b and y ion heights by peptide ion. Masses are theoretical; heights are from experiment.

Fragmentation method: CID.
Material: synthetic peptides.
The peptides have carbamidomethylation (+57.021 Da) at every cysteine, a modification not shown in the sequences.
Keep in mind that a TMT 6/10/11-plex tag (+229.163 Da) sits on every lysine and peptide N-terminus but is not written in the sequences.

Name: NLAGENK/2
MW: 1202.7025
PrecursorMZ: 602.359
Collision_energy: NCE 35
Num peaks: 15
338.695 46 y4++
344.213 692 b1
374.214 31 y5++
376.276 599 y1
430.756 154 y6++
457.297 753 b2
490.319 645 y2
528.334 707 b3
585.356 922 b4
619.361 184 y3
676.383 938 y4
714.398 522 b5
747.420 999 y5
828.441 246 b6
860.504 538 y6

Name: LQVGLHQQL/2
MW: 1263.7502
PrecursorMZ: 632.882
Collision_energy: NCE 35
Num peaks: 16
260.160 36 y2
343.254 73 b1
388.219 73 y3
439.276 291 b6++
471.313 127 b2
503.306 799 b7++
525.278 236 y4
567.335 999 b8++
570.381 164 b3
627.403 36 b4
695.383 73 y6
740.487 726 b5
794.452 54 y7
877.546 781 b6
922.510 18 y8
1005.604 236 b7

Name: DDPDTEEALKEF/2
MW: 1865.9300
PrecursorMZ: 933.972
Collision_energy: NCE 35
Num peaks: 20
345.197 160 b1
460.224 979 b2
557.277 10 b3
652.387 120 y3
672.304 370 b4
765.471 90 y4
773.352 90 b5
786.911 230 b10++
836.508 170 y5
851.433 300 b11++
902.394 140 b6
965.551 100 y6
1031.437 130 b7
1094.593 40 y7
1102.474 70 b8
1195.641 430 y8
1215.558 70 b9
1310.668 20 y9
1407.720 999 y10
1522.747 70 y11

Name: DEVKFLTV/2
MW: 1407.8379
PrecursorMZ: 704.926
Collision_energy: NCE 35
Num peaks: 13
345.197 110 b1
465.787 210 b4++
474.240 140 b2
539.321 529 b5++
573.308 80 b3
595.863 999 b6++
646.387 529 b7++
836.544 90 y5
930.566 20 b4
935.613 110 y6
1064.655 90 y7
1077.635 20 b5
1190.719 10 b6

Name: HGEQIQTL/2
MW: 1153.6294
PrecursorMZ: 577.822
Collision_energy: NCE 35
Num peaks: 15
233.150 110 y2
341.180 220 b4++
361.208 80 y3
367.229 50 b1
397.722 170 b5++
424.251 10 b2
461.751 999 b6++
474.292 20 y4
512.275 809 b7++
553.293 90 b3
602.351 10 y5
681.352 220 b4
788.415 20 y7
794.436 589 b5
922.494 280 b6